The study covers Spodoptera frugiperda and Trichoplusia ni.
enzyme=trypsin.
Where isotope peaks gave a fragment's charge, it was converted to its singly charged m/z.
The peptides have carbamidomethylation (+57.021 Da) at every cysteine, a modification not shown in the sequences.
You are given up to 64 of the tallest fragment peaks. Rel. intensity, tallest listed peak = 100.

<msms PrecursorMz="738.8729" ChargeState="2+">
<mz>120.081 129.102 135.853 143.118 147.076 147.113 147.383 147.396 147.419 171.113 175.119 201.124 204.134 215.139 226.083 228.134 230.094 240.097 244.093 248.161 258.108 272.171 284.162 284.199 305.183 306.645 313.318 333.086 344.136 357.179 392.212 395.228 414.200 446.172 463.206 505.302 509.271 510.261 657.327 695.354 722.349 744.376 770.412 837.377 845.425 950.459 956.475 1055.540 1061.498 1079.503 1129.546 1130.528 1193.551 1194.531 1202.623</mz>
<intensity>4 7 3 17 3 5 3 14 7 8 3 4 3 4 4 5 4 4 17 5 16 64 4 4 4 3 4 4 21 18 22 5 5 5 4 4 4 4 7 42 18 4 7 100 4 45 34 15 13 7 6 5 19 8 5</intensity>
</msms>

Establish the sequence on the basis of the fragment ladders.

The precursor appears at m/z 738.8729 with charge 2+; its neutral mass is 1475.731 Da.

y ions read from the C-terminal end; the starting point is water plus a proton (19.018):
y1 147.113: +128.095 = K
y2 204.134: +57.021 = G
y3 305.183: +101.049 = T
y4 392.212: +87.029 = S
y5 505.302: +113.090 = L/I
y7 722.349: +217.047 = possibly C(+57.02) + G
y8 837.377: +115.028 = maybe D
y9 950.459: +113.082 = L/I
y10 1079.503: +129.044 = E
y11 1193.551: +114.048 = N
What remains between the final y ion and the whole peptide (MH+)? 283.19 = residues not identified by this step

b series, read from the N-terminus, beginning at a proton (1.007):
b2 171.113: +170.106 = possibly A + V, or G + L/I
b3 284.199: +113.086 = L/I

The steps fix <170.106>LNEL<115.028><217.047>LSTGK, where a mass stands for residues that they leave open. Mass does not tell L from I, so L stands for either.

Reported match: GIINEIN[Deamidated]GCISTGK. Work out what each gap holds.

The gap of 170.106 is GI, calculated 170.106.
The gap of 115.028 is N[Deamidated], calculated 115.027.
The gap of 217.047 is GC[Carbamidomethyl], calculated 217.052.
Its calculated mass is 1475.729 Da, and the precursor gives 1475.731.

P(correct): 99%
Fragment matches: 147.113 (y1 +K) | 204.134 (y2 +G) | 305.183 (y3 +T) | 392.212 (y4 +S) | 505.302 (y5 +I) | 722.349 (y7 +GC) | 837.377 (y8 +N[Deamidated]) | 950.459 (y9 +I) | 1079.503 (y10 +E) | 1193.551 (y11 +N) | 171.113 (b2 +GI) | 284.199 (b3 +I) | 129.102 (y1-H2O) | 1061.498 (y10-H2O) | 509.271 (b5-H2O) | 510.261 (b5-NH3) | 143.118 (a2) | 201.124 (int(IS)) | 226.083 (int(NE-H2O)) | 228.134 (int(IN)) | 244.093 (int(NE)) | 333.086 (int(N[Deamidated]GC)) | 357.179 (int(INE)) | 446.172 (int(IN[Deamidated]GC))